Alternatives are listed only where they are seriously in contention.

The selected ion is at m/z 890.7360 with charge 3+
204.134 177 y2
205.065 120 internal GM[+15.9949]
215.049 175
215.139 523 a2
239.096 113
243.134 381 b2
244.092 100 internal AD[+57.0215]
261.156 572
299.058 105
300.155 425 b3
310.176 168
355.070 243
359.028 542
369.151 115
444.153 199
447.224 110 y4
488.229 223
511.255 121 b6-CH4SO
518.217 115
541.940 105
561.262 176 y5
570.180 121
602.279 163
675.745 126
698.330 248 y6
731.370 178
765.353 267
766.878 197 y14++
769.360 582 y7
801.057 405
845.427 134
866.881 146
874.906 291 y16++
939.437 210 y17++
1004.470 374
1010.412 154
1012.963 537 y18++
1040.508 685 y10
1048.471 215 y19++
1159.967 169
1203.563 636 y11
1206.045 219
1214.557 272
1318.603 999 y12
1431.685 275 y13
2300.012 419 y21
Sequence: IEGAGM[+15.9949]AFESETIDYGTIAHNAD[+57.0215]GK - low, 45% / IEGAGM[+15.9949]AFESETIDYGTIAHNADGK[+57.0215] - very low, 30%

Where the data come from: In terms of species, the sample is from Flavobacterium johnsoniae. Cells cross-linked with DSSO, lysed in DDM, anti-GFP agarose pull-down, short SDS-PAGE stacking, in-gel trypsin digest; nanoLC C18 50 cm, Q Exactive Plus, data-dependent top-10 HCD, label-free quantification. Experimental condition: strain: CJ1827 (streptomycin-resistant derivative of ATCC 17061); material: cell lysate; medium: Casitone Yeast Extract (CYE); extract: anti-GFP co-immunoprecipitation after DSSO cross-linking. Digestion enzyme: trypsin. The data come from Q Exactive Plus. Processing: isotope clusters collapsed and converted to charge 1; other peaks left as measured.